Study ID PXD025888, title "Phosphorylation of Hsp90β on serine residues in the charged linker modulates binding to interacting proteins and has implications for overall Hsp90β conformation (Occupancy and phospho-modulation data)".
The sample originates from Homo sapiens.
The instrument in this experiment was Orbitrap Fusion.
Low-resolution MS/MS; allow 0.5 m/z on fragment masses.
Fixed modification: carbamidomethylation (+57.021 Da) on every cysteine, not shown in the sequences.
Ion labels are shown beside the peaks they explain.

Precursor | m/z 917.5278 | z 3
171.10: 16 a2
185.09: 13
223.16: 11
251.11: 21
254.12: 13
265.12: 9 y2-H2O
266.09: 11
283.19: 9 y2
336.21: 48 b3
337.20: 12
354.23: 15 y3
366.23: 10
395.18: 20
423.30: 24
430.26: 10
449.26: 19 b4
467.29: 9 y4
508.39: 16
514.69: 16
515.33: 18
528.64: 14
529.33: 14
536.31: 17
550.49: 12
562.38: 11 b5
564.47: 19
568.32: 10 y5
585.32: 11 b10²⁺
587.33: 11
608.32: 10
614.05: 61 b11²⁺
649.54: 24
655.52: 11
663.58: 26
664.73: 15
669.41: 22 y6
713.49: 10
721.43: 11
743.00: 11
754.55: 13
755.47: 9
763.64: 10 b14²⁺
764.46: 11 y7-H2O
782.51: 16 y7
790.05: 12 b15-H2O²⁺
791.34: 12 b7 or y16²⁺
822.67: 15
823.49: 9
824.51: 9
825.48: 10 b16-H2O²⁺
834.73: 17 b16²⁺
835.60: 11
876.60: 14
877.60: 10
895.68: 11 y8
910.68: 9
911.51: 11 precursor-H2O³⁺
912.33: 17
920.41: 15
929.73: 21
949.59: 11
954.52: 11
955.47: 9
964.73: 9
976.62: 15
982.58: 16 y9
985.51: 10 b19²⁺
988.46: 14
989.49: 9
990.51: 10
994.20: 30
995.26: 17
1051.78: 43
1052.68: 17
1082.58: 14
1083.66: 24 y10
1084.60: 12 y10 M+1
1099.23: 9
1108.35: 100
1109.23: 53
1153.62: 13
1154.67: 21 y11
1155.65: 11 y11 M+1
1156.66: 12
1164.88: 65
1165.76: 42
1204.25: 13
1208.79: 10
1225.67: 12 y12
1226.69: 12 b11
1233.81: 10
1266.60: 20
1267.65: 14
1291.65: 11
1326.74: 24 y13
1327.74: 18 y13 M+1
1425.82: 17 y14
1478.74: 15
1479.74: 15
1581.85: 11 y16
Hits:
#1 VVHLLNDQHLGVVTAATSLITTLAQK(+8) 0.99
Mass error: +1.2 ppm | Share of listed intensity explained: 32% | Backbone bonds with an ion: 18 of 25 | Protein: AP-2 complex subunit alpha-2 (AP2A2, O94973) | Residues: 192-217 | Species: Homo sapiens | Observed mass: 2749.562 Da